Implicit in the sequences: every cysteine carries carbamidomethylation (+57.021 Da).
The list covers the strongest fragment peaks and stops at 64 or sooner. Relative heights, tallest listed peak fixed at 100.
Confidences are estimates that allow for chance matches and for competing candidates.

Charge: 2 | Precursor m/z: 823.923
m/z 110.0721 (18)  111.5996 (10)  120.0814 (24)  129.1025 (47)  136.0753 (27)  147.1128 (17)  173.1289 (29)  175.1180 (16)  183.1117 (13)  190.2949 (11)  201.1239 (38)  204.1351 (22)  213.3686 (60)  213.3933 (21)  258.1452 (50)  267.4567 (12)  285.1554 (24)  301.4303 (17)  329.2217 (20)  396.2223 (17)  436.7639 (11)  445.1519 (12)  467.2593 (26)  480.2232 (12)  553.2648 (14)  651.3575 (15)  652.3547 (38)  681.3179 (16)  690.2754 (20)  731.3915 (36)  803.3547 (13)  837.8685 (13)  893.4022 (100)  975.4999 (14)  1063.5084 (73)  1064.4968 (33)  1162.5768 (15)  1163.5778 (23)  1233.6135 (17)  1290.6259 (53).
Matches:
- SLGVGAVGLPDQYADGK: firm
Calculated monoisotopic mass: 1645.8312 Da
Explained intensity: 59%
Backbone bonds with an ion: 11 of 16
Source protein: Glycine N-methyltransferase (gnmt, Q6P607)
Position in protein: 10-26
Fragment ions:
129.10 y(1)-18
136.08 Imm-Y
147.11 y(1)
173.13 a(2)
183.11 b(2)-18
201.12 b(2)
204.14 y(2)
258.15 b(3)
285.16 internal GVGA
396.22 b(5)-18
467.26 b(6)-18
553.26 y(5)
681.32 y(6)
690.28 internal PDQYAD
893.40 y(8)
1063.51 y(10)
1162.58 y(11)
1233.61 y(12)
1290.63 y(13)

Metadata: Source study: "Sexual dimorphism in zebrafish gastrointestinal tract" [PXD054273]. Sample species: Danio rerio. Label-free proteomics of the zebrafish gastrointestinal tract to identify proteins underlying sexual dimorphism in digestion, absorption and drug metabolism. Recorded for this sample: material: gastrointestinal tract. The proteins underwent trypsin digestion. Run on Q Exactive HF, fragmented with HCD.